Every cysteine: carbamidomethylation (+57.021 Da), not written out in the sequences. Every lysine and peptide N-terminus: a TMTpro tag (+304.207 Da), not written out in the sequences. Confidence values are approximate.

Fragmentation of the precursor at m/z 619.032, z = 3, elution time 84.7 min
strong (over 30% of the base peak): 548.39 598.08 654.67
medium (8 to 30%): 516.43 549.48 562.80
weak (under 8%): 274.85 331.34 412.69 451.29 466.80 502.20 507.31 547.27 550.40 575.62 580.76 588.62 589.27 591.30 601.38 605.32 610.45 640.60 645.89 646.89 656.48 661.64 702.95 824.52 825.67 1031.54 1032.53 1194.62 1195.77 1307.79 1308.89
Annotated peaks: y(2)²⁺ (274.85); y(3)²⁺ (331.34); y(1) (451.29); b(6)²⁺ (466.80); b(7)²⁺ (516.43); y(2) (548.39); y(2) isotope (549.48); b(8)²⁺ (598.08); b(9)²⁺ (654.67); y(3) (661.64); y(4) (824.52); b(7) (1031.54); b(7) isotope (1032.53); b(8) (1194.62); b(9) (1307.79)
Likeliest peptide: DVELNGVYIPK
Estimated confidence: fairly confident, 90%
Mods: only the fixed ones; Elemental formula: C73[13C]14H141N15[15N]4O24; Calculated monoisotopic mass: 1854.0748 Da; Share of listed intensity explained: 85%; Bond coverage: 5 of 10; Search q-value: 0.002; Neutral mass: 1854.074 Da

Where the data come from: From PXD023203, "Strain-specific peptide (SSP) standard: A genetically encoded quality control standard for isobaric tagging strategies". Source organism: Mus musculus. Recorded for this sample: material: liver; mixed channels: liver from 8 mouse strains (129S1/SvImJ, A/J, C57BL/6J, CAST/EiJ, NOD/ShiLtJ, NZO/HlLtJ, PWK/PhJ, WSB/EiJ). Digest: trypsin. MS instrument: Orbitrap Eclipse | fragmentation: CID. Expect fragment mass errors of up to 0.5 m/z.